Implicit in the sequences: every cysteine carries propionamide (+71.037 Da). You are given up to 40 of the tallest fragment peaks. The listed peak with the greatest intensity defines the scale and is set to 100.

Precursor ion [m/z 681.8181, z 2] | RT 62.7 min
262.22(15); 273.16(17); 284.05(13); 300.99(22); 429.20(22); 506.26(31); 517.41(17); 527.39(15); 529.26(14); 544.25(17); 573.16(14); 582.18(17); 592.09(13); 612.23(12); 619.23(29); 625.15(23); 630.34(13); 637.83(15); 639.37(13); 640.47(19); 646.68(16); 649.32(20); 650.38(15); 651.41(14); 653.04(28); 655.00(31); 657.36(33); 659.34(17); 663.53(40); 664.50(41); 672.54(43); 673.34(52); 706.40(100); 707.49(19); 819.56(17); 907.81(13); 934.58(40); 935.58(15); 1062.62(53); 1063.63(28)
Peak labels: y2 (262.22), a2 (273.16), b2-NH3 (284.05), b2 (300.99), b3 (429.20), y4 (506.26), b4-NH3 (527.39), b4 (544.25), y5 (619.23), y10^2 (625.15), b5-H2O (639.37), b5 (657.36), parent-H2O^2 (672.54), y6 (706.40), y6 13C (707.49), y7 (819.56), y8 (934.58), y8 13C (935.58), y9 (1062.62), y9 13C (1063.63)
Possible identities:
1. NWQDISLEDSR [0.99]
Modifications: none | Error: +0.4 ppm | Share of listed intensity explained: 57% | Precursor neutral mass: 1361.622 Da | Specificity: one end was not made by the enzyme | Residues whose order the peaks leave open: E8-D9, S10-R11

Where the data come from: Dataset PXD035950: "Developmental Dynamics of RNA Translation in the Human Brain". Species sampled: Homo sapiens. Experimental condition: material: neurons. Digestion: trypsin. Mass spectrometer LTQ Orbitrap Velos, fragmentation CID. Fragment m/z values are accurate only to about 0.5.